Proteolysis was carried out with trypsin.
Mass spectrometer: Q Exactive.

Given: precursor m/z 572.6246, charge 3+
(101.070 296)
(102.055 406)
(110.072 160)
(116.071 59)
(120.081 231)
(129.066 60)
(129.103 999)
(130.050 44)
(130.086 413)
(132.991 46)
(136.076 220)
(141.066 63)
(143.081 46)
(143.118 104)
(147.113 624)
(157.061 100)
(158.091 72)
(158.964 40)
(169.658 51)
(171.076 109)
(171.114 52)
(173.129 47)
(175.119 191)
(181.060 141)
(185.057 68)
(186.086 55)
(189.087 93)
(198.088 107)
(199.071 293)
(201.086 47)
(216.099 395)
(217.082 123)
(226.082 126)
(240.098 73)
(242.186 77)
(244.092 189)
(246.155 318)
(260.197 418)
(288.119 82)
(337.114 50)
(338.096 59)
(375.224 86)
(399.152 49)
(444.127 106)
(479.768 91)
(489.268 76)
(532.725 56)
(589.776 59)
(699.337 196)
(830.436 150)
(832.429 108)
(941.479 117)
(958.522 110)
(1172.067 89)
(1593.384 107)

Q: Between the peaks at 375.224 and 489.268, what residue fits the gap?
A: Difference 114.044, in line with asparagine (N) (residue mass 114.043).

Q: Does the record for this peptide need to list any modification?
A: No, there is none to report.

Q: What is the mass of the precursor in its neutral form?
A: Neutral mass = 3 × (m/z − 1.00728) = 1714.852 Da.

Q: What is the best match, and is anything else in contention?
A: NEQSEAVKNNLNDIK
Confidence: 99%

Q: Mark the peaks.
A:
mz,ion
129.103,y1-H2O+
147.113,y1+
260.197,y2+
130.086,y1-NH3+
102.055,immonium E
216.099,a2+
101.070,immonium Q
244.092,b2+
830.436,y7+
226.082,b2-H2O+
958.522,y8+
479.768,y8++
375.224,y3+
288.119,internal SEA
242.186,y2-H2O+
489.268,y4+

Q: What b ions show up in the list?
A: b2.